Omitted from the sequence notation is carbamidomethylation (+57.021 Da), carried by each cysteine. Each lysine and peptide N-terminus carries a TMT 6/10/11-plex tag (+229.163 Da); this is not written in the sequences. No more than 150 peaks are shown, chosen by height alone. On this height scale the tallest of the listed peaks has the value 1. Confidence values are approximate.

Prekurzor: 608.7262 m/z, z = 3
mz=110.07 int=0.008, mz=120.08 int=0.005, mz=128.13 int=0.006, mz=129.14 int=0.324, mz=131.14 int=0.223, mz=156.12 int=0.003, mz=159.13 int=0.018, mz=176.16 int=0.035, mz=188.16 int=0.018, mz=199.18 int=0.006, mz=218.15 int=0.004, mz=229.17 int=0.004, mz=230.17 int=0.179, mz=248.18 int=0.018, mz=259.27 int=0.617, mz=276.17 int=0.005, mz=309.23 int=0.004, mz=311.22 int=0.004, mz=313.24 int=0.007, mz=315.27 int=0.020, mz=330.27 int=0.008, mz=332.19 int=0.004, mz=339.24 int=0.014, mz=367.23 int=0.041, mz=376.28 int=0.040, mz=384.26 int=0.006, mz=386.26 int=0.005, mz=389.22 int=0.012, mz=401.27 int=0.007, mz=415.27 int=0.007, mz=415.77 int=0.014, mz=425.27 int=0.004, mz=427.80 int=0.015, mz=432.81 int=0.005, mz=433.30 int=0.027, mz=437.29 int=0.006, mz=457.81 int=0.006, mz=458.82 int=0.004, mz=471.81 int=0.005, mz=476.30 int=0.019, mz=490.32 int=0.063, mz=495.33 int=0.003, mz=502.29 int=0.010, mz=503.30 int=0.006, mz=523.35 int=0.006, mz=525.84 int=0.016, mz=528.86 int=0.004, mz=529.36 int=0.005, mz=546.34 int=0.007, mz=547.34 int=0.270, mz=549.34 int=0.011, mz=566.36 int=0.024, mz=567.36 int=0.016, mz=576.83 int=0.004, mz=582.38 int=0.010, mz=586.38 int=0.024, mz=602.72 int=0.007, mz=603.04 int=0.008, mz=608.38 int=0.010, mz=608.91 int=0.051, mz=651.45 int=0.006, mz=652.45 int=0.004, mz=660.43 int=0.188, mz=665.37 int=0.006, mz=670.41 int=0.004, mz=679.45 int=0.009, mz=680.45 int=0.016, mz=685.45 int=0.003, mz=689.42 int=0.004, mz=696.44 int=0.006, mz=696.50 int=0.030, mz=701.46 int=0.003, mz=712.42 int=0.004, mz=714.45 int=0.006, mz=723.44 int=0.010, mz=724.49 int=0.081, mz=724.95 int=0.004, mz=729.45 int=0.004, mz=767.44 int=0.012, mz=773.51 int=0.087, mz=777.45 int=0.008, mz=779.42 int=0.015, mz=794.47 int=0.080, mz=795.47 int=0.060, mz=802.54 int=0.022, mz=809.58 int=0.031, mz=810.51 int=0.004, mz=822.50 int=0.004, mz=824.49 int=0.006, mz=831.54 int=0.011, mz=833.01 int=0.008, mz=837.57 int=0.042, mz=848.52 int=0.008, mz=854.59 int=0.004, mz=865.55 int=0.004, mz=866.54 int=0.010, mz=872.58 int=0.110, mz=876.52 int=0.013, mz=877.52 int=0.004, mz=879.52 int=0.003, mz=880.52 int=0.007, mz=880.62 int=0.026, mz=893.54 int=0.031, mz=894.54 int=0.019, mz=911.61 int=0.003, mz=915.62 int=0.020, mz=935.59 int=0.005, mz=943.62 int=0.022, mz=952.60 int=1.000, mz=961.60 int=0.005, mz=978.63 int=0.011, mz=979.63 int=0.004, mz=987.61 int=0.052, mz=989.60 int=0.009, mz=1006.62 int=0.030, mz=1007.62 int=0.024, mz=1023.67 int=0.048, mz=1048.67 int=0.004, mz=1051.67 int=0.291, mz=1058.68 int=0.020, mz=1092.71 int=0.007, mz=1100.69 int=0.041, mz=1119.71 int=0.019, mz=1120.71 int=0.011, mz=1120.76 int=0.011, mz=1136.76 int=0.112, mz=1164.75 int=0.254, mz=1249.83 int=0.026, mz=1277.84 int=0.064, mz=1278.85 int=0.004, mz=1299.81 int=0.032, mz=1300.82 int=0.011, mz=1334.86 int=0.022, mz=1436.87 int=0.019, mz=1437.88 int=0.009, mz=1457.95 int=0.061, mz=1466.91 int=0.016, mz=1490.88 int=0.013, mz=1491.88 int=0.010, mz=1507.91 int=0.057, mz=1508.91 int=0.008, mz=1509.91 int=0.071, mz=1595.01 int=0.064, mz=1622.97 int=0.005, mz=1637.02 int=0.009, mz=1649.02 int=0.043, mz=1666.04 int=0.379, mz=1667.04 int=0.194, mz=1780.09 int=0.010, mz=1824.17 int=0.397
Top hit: HKIDVLLGGGK
Posterior probability: 99%
Modifications: only the fixed ones; Elemental formula: C75[13C]12H149N18[15N]3O20; Monoisotopic mass: 1823.1601 Da; Explained intensity: 61%; Bonds covered: 10 of 10; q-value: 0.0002; Measured neutral mass: 1823.157 Da; Order not fixed by the main ion series: none
What each peak is:
H immonium 110.07
reporter 128.13
reporter 129.14
reporter 131.14
cleaved tag 230.17
a1 339.24
b1 367.23
y1 376.28
y2 433.30
y3 490.32
y4 547.34
internal KID 586.38
precursor-H2O+++ 602.72
y5 660.43
internal KIDV 685.45
b9++ 696.44
a2 696.50
b2 724.49
b10++ 724.95
y6 773.51
a3 809.58
b3 837.57
y7 872.58
b4 952.60
y8 987.61
a5 1023.67
b5 1051.67
y9 1100.69
a6 1136.76
b6 1164.75
b7 1277.84
b7 13C 1278.85
b8 1334.86
y10 1457.95
precursor 1824.17

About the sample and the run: The sample under study is from Bacillus subtilis PY79. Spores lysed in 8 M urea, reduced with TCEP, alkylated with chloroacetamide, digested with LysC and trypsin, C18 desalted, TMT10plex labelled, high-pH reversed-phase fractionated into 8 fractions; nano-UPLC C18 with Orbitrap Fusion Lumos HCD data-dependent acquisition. Conditions of this sample: strain: PY79; material: mature spores; extract: high pH reversed-phase peptide fraction; fraction: 7. The digestion used trypsin.